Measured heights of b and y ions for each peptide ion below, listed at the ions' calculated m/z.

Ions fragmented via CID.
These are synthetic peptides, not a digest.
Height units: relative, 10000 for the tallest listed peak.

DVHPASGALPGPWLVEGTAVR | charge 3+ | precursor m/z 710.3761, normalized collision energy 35
274.187:300 = y2
345.224:400 = y3
352.162:100 = b3
424.717:300 = b9²⁺
446.272:600 = y4
473.243:400 = b10²⁺
501.754:400 = b11²⁺
503.294:2400 = y5
520.251:100 = b5
550.280:100 = b12²⁺
564.314:2200 = y10²⁺
592.825:200 = y11²⁺
607.283:200 = b6
632.336:3101 = y6
641.351:10000 = y12²⁺
643.320:2000 = b13²⁺
664.305:300 = b7
697.893:700 = y13²⁺
699.862:4500 = b14²⁺
731.405:2300 = y7
733.412:400 = y14²⁺
735.342:700 = b8
749.396:3999 = b15²⁺
805.438:100 = y16²⁺
813.917:4500 = b16²⁺
842.428:1200 = b17²⁺
844.489:600 = y8
848.426:5698 = b9
889.483:200 = y18²⁺
892.952:1600 = b18²⁺
928.471:1000 = b19²⁺
978.005:1600 = b20²⁺
1002.500:800 = b11
1127.621:300 = y10
1184.642:200 = y11
1281.695:400 = y12

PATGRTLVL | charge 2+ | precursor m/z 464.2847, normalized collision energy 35
169.097:1200 = b2
231.170:800 = y2
242.137:100 = b5²⁺
270.145:400 = b3
292.661:100 = b6²⁺
327.166:100 = b4
349.203:3401 = b7²⁺
398.737:10000 = b8²⁺
445.302:100 = y4
483.267:700 = b5
584.315:200 = b6
601.403:100 = y5
658.425:800 = y6
697.399:2400 = b7
759.472:4900 = y7
796.468:1899 = b8
830.509:1100 = y8

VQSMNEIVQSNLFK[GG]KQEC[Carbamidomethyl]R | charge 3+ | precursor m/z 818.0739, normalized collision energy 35
315.166:800 = b3
335.150:900 = y2
360.677:200 = y5²⁺
446.207:300 = b4
464.192:300 = y3
481.745:400 = y6²⁺
555.280:800 = y7²⁺
560.250:200 = b5
592.251:900 = y4
611.822:400 = y8²⁺
668.843:1100 = y9²⁺
689.292:600 = b6
712.359:2100 = y10²⁺
720.346:700 = y5
776.388:3701 = y11²⁺
802.376:800 = b7
825.923:1899 = y12²⁺
866.938:100 = b14²⁺
882.465:5698 = y13²⁺
901.445:400 = b8
946.986:4500 = y14²⁺
962.484:400 = y6
995.015:300 = b16²⁺
1004.007:10000 = y15²⁺
1029.503:300 = b9
1059.536:300 = b17²⁺
1069.528:9600 = y16²⁺
1109.552:400 = y7
1113.044:700 = y17²⁺
1116.535:300 = b10
1139.551:100 = b18²⁺
1177.073:600 = y18²⁺
1423.711:200 = y10

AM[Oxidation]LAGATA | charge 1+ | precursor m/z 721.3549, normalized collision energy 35
219.080:100 = b2
332.164:700 = b3
390.198:800 = y5
403.201:1801 = b4
460.222:1100 = b5
503.282:3101 = y6
531.260:10000 = b6
632.307:9399 = b7